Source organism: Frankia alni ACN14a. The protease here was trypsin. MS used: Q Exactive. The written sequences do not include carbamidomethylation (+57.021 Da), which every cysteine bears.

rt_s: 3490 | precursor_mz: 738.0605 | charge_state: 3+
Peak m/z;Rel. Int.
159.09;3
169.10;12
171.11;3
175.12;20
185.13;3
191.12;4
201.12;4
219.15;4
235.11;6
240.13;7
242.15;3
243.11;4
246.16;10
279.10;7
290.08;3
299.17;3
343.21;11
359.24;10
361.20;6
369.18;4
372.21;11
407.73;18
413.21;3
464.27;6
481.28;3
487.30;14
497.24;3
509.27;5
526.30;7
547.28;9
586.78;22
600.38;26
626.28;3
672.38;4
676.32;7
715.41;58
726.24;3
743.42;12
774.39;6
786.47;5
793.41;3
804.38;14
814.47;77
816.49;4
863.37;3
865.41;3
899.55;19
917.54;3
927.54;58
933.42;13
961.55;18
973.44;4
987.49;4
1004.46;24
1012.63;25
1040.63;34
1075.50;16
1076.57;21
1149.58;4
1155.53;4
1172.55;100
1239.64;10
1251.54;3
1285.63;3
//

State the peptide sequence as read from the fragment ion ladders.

The precursor has m/z 738.0605 and charge 3+, which gives a neutral mass of 2211.160 Da.

y ions, from the C-terminus, starting at water plus a proton (19.018):
y1 175.12: +156.10 = R
y2 361.20: +186.08 = W
y3 547.28: +186.08 = W
y4 676.32: +129.04 = E
y5 804.38: +128.06 = Q
y6 933.42: +129.04 = E
y7 1004.46: +71.04 = A
y8 1075.50: +71.04 = A
y9 1172.55: +97.05 = P
y10 1285.63: +113.08 = L/I
Gap from the last y ion to MH+: 926.54 = an unread stretch

Here is the b series, read from the N-terminus and starting from a proton (1.007):
b 672.38: +671.37 = an unread stretch
b 743.42: +71.04 = A
b 814.47: +71.05 = A
b 927.54: +113.07 = L/I
b 1040.63: +113.09 = L/I

From these steps alone: <671.37>AALLPAAEQEWWR. Leu and Ile weigh the same, so both are written L.

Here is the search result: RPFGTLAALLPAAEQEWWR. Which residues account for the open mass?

RPFGTL accounts for the 671.37 gap (calc. 671.375).
The whole peptide comes to 2211.159 Da, against 2211.160 measured.

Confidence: 99%
Labelled peaks:
- 159.09: imm W
- 169.10: PA internal
- 175.12: y1
- 185.13: LA internal
- 240.13: PAA internal
- 361.20: y2
- 369.18: PAAE internal
- 372.21: b7++
- 407.73: b8++
- 464.27: b9++
- 497.24: PAAEQ internal
- 547.28: y3
- 586.78: y9++
- 626.28: PAAEQE internal
- 672.38: b6
- 676.32: y4
- 743.42: b7
- 804.38: y5
- 814.47: b8
- 899.55: a9
- 927.54: b9
- 933.42: y6
- 1004.46: y7
- 1012.63: a10
- 1040.63: b10
- 1075.50: y8
- 1155.53: y9-NH3
- 1172.55: y9
- 1285.63: y10
Likely also present: GIQNLCESAYDFVDLQIAR, charge 3, m/z 738.03; its peaks: b2 171.11, y2 246.16, b3 299.17, y3 359.24, b4 413.21, y4 487.30, b5 526.30, y5 600.38, y6 715.41, y8 961.55, b9 973.44, y10 1239.64